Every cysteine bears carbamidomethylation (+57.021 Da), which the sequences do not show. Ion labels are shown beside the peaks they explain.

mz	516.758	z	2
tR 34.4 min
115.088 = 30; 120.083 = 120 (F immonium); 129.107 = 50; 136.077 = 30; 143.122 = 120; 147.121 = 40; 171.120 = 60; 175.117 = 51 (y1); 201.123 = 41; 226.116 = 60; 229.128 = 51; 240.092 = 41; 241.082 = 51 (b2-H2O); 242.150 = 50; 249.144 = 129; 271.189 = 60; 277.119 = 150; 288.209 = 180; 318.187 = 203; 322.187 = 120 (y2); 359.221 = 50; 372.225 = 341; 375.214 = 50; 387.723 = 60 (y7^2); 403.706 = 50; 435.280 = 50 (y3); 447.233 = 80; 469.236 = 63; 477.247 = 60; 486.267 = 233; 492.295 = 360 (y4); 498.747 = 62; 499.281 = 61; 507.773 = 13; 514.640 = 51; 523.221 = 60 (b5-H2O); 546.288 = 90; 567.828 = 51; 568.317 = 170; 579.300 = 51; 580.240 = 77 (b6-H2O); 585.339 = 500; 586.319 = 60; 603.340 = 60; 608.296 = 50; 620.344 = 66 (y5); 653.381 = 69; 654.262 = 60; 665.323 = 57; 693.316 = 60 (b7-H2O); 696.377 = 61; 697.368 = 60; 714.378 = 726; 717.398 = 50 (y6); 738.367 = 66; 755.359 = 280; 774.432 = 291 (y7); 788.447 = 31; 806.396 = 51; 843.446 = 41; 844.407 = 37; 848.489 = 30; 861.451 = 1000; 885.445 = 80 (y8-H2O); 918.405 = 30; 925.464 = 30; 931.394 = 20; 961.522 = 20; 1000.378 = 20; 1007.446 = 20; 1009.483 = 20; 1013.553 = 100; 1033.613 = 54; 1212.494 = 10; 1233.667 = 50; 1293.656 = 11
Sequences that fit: {"EEGPQGLFR": 0.99}
Modifications: none
Chemical formula: C45H69N13O15
Calculated monoisotopic mass: 1031.5036 Da
Share of listed intensity explained: 19%
Bond coverage: 7 of 8
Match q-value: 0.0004
Likely co-fragmented peptide: GLFEVNPQK, charge 2, m/z 516.28; its peaks: 372.225 y3 | 486.267 y4 | 546.288 b5 | 585.339 y5 | 714.378 y6 | 861.451 y7

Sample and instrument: Enzymatic digestion was performed using trypsin.